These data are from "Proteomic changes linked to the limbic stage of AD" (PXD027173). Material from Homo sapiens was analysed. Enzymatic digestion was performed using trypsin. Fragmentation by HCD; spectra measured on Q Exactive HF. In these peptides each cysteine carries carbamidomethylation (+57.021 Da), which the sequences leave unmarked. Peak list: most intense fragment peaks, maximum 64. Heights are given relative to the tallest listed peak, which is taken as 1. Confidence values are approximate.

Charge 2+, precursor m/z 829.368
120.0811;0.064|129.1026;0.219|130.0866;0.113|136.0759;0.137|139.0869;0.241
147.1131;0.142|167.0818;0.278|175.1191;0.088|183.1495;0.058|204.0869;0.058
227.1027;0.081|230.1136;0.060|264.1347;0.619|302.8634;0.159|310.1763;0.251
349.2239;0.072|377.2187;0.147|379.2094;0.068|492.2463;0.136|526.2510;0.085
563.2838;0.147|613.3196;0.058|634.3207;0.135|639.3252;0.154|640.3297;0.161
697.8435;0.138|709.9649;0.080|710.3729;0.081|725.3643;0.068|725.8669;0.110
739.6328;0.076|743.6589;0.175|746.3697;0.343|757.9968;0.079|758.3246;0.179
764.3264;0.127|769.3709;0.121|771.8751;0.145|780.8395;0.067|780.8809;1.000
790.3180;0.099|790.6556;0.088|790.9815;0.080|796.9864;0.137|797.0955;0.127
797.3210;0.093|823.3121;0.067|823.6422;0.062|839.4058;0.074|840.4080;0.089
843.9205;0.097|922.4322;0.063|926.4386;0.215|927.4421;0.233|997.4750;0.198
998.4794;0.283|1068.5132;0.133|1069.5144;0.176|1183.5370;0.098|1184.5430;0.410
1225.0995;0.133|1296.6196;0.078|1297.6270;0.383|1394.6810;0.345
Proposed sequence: S(ph)PPIDAASAEPYGFR
Match probability: 99%
Monoisotopic mass: 1656.7185 Da
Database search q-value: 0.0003
Protein match: Microtubule-associated protein 1B (MAP1B, P46821)
Position in protein: 1819-1833
Organism: Homo sapiens
Precursor neutral mass: 1656.721 Da
Assignments: 120.0811 immonium F; 136.0759 immonium Y; 167.0818 b2-H3PO4+; 175.1191 y1+; 230.1136 internal AAS; 264.1347 b3-H3PO4+; 377.2187 b4-H3PO4+; 379.2094 y3+; 492.2463 b5-H3PO4+; 526.2510 y10-NH3++; 563.2838 b6-H3PO4+; 634.3207 b7-H3PO4+; 639.3252 y5+; 839.4058 y7+; 926.4386 y8+; 927.4421 y8+ iso1; 997.4750 y9+; 1068.5132 y10+; 1069.5144 y10+ iso1; 1183.5370 y11+; 1296.6196 y12+